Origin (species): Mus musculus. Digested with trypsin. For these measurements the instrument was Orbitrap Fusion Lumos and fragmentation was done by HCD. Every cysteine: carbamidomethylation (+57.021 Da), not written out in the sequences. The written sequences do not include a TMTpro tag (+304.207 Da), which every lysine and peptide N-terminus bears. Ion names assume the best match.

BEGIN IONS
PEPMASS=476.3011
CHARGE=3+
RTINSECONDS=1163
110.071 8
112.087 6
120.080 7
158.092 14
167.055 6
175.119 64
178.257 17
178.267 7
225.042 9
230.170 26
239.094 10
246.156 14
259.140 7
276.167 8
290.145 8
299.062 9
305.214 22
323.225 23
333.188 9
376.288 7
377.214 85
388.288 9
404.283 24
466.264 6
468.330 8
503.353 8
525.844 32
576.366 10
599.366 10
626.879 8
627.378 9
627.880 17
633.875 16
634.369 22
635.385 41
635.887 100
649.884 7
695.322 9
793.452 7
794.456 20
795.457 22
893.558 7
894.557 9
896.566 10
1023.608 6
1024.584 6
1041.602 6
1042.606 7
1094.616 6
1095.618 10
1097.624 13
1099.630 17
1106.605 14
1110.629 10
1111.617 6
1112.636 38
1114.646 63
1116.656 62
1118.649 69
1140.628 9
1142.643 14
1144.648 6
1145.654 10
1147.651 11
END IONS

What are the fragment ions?
175.119 -> y1 +R, 276.167 -> y2 +T, 377.214 -> y3 +T, 1023.608 -> y6 +VKD, 404.283 -> b1 +V, 503.353 -> b2 +V, 468.330 -> b3++ +K, 525.844 -> b4++ +D, 576.366 -> b5++ +T, 158.092 -> y1-NH3, 259.140 -> y2-NH3, 376.288 -> a1, 112.087 -> immonium R-NH3, 305.214 -> whole tag

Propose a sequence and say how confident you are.
VVKDTTR - 0.99

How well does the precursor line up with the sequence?
The theoretical m/z is 476.3006, which gives an error of +1.0 ppm.

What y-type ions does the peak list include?
y1, y2, y3 and y6.

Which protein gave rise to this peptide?
V-type proton ATPase subunit E 1 (Atp6v1e1, P50518), residues 105 to 111.

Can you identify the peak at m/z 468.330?
Ion b3++ is the peak at m/z 468.330: the first 3 residues (VVK), charge 2+.